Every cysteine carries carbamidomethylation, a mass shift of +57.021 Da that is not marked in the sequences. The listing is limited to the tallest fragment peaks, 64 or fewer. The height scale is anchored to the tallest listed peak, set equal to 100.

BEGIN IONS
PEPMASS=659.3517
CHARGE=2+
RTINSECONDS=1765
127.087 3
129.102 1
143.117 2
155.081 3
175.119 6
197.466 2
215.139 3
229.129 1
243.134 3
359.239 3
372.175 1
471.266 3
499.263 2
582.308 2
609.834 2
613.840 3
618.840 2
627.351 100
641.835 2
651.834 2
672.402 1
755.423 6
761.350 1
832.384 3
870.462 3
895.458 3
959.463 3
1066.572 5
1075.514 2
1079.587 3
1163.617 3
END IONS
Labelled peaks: 175.119 y1 +R, 359.239 y3 +LA, 672.402 y6 +ALE, 499.263 b5, 959.463 b9, 229.129 y2-NH3, 870.462 y8-CH4SO, 895.458 b9-CH4SO, 1079.587 b11-CH4SO, 143.117 a2, 471.266 a5, 627.351 prec-CH4SO++
Possible sequences:
1. GIGRDM(ox)ALELAR (highly likely, 90%)
Elemental formula: C54H96N18O18S
Calculated mass: 1316.6871 Da
Precursor mass error: +1.3 ppm
Matched intensity: 73%
Bonds covered: 4 of 11
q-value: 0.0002
Protein's organism: Sordaria macrospora
Neutral mass: 1316.689 Da

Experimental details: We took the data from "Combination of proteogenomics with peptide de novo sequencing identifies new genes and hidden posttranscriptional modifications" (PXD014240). Derived from Sordaria macrospora. The sample: strain: R19027 (wild type); genotype: wild type; genome: PRJNA391581; material: mycelium; time: 7 days; medium: BMM liquid medium; method: trypsin digestion, pH 8. enzyme=trypsin.